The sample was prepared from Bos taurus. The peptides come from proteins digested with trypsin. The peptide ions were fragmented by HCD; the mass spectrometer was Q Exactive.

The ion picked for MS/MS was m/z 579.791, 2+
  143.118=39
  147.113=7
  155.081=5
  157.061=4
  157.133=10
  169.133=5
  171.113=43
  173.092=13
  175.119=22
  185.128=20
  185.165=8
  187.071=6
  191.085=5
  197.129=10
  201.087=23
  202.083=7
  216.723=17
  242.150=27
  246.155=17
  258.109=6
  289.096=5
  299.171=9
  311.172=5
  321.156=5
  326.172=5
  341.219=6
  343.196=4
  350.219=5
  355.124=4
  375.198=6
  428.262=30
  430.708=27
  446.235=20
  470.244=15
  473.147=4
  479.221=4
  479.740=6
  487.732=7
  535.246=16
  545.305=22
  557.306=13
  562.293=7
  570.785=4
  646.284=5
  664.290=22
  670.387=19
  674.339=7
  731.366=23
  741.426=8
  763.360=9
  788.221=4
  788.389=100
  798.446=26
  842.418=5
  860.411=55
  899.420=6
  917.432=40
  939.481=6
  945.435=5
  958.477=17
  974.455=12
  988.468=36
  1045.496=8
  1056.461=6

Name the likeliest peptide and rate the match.
GLAEGGEVAEAR
ID confidence: very high, 99%
Other candidates: n/a

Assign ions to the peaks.
y8	788.39
b2	171.11
y9	917.43
a2	143.12
y10	988.47
b3	242.15
y7	731.37
internal-AE	201.09
y5	545.31
y1	175.12
y4	446.24
internal-LA	185.13
y2	246.16
internal-AE-28	173.09
internal-LA-28	157.13
y6	674.34
y3	375.20
internal-EG	187.07
y9-18	899.42
internal-AEG	258.11
prec-18^2	570.79
Looks chimeric with: SNC(cam)GALEPGVR, 2+, precursor 580.28. Ions: b2 202.08, y4 428.26, y5 557.31, y6 670.39, y7 741.43, y8 798.45, y9 958.48